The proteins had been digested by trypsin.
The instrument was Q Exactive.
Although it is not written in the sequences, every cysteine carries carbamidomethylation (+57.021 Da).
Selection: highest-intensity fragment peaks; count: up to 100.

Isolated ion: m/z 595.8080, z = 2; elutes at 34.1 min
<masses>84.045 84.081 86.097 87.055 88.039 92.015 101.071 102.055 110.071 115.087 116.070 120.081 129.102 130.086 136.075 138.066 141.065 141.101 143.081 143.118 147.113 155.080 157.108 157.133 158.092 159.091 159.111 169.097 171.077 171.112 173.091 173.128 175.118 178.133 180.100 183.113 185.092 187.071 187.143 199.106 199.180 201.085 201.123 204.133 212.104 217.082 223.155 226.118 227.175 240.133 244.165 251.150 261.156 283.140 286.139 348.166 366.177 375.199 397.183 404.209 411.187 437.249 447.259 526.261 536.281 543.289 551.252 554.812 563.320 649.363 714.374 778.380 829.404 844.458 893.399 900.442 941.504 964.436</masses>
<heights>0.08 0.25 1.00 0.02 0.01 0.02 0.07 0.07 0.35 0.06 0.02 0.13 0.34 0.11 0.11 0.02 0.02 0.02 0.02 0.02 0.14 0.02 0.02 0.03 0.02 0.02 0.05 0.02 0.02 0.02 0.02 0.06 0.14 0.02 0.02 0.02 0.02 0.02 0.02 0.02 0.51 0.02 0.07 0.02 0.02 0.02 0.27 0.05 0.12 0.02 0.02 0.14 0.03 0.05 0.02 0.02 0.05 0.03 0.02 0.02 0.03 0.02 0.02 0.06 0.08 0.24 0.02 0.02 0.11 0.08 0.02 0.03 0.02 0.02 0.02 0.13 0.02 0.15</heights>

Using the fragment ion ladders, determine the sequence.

The neutral mass is 1189.601 Da for the 2+ precursor at m/z 595.8080.

In the y series, reading runs from the C-terminus and begins at water plus a proton (19.018):
y1 147.113: +128.095 = K
y3 404.209: +257.096 = a gap (could be C(+57.02) + P, or E + Q, in either order)
y4 551.252: +147.043 = M(+15.99)
y6 778.380: +227.128 = a gap (could be A + R, or L/I + N, or Q + V, in either order)
y7 893.399: +115.019 = D
y8 964.436: +71.037 = A
Delta mass, final y ion to intact peptide (MH+): 226.17 = a gap consistent with L/I + L/I

From these steps alone: [gap 226.17]AD[gap 227.128]M(+15.99)[gap 257.096]K.

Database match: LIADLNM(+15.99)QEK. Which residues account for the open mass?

226.17 Da is LI, whose residues add up to 226.168.
227.128 Da is LN, whose residues add up to 227.127.
257.096 Da is QE, whose residues add up to 257.101.
Calculated mass 1189.601 Da; observed 1189.601 Da.

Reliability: 99%
Fragment matches: 84.045: immonium E-18; 84.081: immonium K-17; 86.097: immonium L/I; 87.055: immonium N; 88.039: immonium D; 101.071: immonium Q; 102.055: immonium E; 129.102: y1-18; 130.086: y1-17; 147.113: y1; 199.180: a2; 227.175: b2; 404.209: y3; 551.252: y4; 714.374: y6-64; 778.380: y6; 829.404: y7-64; 893.399: y7; 900.442: y8-64; 964.436: y8